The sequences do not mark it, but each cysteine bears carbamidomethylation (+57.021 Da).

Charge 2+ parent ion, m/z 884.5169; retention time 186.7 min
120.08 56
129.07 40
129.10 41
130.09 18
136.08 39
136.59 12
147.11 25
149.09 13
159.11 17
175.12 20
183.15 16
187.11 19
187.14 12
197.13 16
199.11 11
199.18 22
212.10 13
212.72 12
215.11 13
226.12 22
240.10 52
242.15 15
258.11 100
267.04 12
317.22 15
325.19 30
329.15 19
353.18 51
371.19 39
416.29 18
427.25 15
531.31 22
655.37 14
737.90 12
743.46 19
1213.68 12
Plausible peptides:
* EQLIAGATQLLVDVLGK (90%)
PTMs: none | Elemental formula: C79H138N20O25 | Error: +2.9 ppm | Intensity explained: 55% | Backbone bonds with an ion: 7 of 16 | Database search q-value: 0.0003 | Taxon: Proteus mirabilis | Order not fixed by the main ion series: E1-Q2, I4-L10, L11-V12, L15-G16
What each peak is:
120.08 56 unassigned
129.07 40 AG internal
129.10 41 y1-H2O
130.09 18 y1-NH3
136.08 39 unassigned
136.59 12 unassigned
147.11 25 y1
149.09 13 unassigned
159.11 17 unassigned
175.12 20 unassigned
183.15 16 unassigned
187.11 19 y2-NH3
187.14 12 unassigned
197.13 16 unassigned
199.11 11 unassigned
199.18 22 unassigned
212.10 13 unassigned
212.72 12 unassigned
215.11 13 unassigned
226.12 22 unassigned
240.10 52 b2-H2O
242.15 15 QL internal
258.11 100 b2
267.04 12 unassigned
317.22 15 y3
325.19 30 unassigned
329.15 19 unassigned
353.18 51 b3-H2O
371.19 39 b3
416.29 18 y4
427.25 15 LVDV internal
531.31 22 y5
655.37 14 unassigned
737.90 12 unassigned
743.46 19 y7
1213.68 12 unassigned

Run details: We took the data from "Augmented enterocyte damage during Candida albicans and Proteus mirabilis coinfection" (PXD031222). Species in the dataset: Candida albicans and Proteus mirabilis HI4320. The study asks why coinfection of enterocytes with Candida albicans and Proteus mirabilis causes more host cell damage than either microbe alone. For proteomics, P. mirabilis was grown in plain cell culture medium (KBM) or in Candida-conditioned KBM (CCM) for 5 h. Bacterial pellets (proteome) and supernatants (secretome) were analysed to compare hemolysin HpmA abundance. Experimental condition: strain: HI4320; medium: KBM cell culture medium; treatment: none (unconditioned medium); time: 5 h. Proteins were subjected to digestion with trypsin. Acquired on Q Exactive HF.